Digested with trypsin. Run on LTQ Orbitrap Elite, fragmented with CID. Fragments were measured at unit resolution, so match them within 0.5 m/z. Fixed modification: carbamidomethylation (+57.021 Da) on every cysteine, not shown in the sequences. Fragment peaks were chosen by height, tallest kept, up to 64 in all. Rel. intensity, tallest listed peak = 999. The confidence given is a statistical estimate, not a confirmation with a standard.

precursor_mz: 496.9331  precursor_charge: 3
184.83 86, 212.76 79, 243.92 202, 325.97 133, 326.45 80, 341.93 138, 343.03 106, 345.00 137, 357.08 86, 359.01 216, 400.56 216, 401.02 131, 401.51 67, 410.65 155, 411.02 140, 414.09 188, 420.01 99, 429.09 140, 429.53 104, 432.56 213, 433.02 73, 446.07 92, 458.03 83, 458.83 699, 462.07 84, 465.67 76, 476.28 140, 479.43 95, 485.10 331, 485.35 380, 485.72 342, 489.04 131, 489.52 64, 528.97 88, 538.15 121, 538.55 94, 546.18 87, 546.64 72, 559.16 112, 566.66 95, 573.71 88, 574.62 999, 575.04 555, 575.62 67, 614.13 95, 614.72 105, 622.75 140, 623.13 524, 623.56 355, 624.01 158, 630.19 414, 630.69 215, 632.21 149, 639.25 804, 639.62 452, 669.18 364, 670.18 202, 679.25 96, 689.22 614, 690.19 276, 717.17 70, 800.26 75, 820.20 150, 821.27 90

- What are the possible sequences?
  KDVPGTAMGFAGLPK
Match confidence: high, 99%
Could also be: none close

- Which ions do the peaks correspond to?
  243.92	b2 or y2
325.97	b3-NH3 or b7-H2O^2
345.00	y7^2
357.08	y3
400.56	b8^2
410.65	y8^2
414.09	y4
429.09	b9^2
446.07	y9^2
485.10	y5
538.15	b11^2
566.66	b12^2
573.71	y12^2
623.13	y13^2 or b13^2
632.21	y6
669.18	b7
670.18	b7 13C
689.22	y7
690.19	y7 13C
800.26	b8
820.20	y8
821.27	y8 13C

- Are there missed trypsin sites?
  1 left uncut: after K1.